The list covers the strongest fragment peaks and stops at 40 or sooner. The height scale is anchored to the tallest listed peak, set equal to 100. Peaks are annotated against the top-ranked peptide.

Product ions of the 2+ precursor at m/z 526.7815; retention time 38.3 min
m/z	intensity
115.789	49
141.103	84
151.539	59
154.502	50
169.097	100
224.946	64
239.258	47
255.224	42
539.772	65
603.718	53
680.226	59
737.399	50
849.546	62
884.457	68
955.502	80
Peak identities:
a2: 141.103
b2: 169.097
y5: 737.399
y6: 884.457
y7: 955.502
Putative IDs:
1. PAFYQLWK: 80%
Precursor neutral mass: 1051.548 Da

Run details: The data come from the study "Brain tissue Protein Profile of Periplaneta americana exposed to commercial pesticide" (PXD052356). The sample analysed here came from Periplaneta americana. Recorded for this sample: material: brain tissue; treatment: commercial pesticide (Laxman Rekha). Enzymatic digestion was performed using trypsin. Instrument: Q Exactive (fragmentation by HCD).